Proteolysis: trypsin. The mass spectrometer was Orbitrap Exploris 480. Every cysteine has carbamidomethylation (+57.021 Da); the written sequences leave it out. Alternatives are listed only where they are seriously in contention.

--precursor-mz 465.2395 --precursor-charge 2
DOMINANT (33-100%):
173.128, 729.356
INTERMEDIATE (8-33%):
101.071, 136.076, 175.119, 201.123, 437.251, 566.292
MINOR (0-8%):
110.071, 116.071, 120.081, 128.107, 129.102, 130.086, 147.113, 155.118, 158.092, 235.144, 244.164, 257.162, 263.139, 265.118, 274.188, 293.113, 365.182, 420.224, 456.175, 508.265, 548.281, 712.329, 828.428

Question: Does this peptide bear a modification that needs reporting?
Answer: No.

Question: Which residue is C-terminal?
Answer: Arginine, i.e. R.

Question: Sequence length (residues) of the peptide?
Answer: The peptide has 7 residues.

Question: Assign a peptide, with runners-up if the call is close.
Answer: TVYEYVR (prob. 99%)

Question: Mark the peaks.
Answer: 175.119: y1, 274.188: y2, 437.251: y3, 566.292: y4, 729.356: y5, 365.182: y5(2+), 828.428: y6, 201.123: b2, 158.092: y1-NH3, 257.162: y2-NH3, 420.224: y3-NH3, 548.281: y4-H2O, 712.329: y5-NH3, 173.128: a2, 235.144: internal VY-CO, 263.139: internal VY, 265.118: internal YE-CO, 293.113: internal YE, 456.175: internal YEY, 136.076: Imm-Y